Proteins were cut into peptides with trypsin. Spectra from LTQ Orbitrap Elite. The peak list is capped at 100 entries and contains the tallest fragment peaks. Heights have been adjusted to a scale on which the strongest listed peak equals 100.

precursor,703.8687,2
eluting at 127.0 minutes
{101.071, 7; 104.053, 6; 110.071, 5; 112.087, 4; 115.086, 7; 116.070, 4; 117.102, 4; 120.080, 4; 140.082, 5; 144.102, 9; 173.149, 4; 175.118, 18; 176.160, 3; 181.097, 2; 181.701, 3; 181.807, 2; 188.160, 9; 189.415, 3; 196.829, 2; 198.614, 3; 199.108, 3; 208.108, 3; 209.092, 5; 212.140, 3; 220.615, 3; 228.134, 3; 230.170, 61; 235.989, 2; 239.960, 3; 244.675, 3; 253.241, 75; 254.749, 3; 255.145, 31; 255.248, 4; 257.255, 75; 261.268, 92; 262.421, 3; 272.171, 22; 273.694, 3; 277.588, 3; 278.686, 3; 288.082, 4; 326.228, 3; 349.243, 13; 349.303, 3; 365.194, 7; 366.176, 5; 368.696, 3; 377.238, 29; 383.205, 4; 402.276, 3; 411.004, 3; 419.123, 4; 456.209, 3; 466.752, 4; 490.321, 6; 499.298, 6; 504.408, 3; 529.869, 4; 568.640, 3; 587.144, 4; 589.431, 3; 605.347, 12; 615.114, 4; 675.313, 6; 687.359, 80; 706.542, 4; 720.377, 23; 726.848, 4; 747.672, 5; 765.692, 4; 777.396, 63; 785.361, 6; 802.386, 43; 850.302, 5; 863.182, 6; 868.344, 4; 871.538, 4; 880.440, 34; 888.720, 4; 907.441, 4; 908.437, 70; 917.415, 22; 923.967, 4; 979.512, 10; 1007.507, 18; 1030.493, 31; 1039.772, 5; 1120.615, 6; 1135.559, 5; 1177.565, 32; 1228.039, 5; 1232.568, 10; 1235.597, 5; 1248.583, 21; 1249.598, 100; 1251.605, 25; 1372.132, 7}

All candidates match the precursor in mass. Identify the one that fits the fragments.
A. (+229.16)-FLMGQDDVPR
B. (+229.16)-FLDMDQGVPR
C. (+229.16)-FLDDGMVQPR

C

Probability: 99%
Ion assignments: 175.118 [y1 +R], 272.171 [y2 +P], 499.298 [y4 +VQ], 687.359 [y6 +GM], 802.386 [y7 +D], 917.415 [y8 +D], 1030.493 [y9 +L], 377.238 [b1 +(+229.16)-F], 490.321 [b2 +L], 605.347 [b3 +D], 720.377 [b4 +D], 777.396 [b5 +G], 908.437 [b6 +M], 1007.507 [b7 +V], 1135.559 [b8 +Q], 255.145 [y2-NH3], 383.205 [y3-NH3], 785.361 [y7-NH3], 349.243 [a1], 880.440 [a6], 979.512 [a7], 288.082 [int. DDG], 419.123 [int. DDGM], 101.071 [Q immonium], 104.053 [M immonium], 112.087 [R-NH3 immonium], 120.080 [F immonium], 230.170 [tag ion]